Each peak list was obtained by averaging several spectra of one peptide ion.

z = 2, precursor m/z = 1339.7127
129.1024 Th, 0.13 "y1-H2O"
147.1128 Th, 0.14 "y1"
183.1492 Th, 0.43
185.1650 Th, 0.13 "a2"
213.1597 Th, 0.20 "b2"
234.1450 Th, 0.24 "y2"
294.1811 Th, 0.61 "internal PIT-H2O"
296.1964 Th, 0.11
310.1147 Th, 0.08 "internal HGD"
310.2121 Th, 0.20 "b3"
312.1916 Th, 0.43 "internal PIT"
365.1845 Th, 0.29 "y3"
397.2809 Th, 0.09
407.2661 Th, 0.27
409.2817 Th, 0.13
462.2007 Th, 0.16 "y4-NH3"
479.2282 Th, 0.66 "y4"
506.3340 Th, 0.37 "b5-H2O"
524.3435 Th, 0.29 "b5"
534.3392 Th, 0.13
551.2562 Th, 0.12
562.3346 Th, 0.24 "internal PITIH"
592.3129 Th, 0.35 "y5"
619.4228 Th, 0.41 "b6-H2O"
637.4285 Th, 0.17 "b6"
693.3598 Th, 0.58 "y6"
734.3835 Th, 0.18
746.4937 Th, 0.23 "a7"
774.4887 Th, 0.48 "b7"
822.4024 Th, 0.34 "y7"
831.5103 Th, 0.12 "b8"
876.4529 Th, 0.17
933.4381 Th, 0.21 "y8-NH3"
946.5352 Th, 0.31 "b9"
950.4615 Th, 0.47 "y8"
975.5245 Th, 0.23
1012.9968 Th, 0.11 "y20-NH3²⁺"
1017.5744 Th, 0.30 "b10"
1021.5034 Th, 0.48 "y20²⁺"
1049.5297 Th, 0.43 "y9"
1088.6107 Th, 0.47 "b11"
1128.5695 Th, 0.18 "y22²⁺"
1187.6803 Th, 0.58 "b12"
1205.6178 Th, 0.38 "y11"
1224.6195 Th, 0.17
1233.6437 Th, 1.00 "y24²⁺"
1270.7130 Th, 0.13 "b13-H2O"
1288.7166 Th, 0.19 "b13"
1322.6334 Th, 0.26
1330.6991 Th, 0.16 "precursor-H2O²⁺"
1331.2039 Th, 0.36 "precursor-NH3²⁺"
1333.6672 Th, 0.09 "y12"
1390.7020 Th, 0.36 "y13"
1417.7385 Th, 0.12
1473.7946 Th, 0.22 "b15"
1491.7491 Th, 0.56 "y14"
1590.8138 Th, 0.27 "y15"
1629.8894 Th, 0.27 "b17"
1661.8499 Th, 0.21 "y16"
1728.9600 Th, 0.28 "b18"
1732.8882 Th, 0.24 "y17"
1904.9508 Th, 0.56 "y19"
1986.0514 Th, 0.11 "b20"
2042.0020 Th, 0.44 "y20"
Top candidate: VLPITIHGDAAVTGQGVVQETLNMSK, very high
Formula: C116H196N32O38S; Monoisotopic mass: 2677.4109 Da; Explained intensity: 87%; Source protein: 2-oxoglutarate dehydrogenase E1 component (sucA, P0AFG3); Location: 349-374; Order not fixed by the main ion series: V1-L2, G16-V17

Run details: The origin of the sample is Escherichia coli. Fragmentation mode: HCD.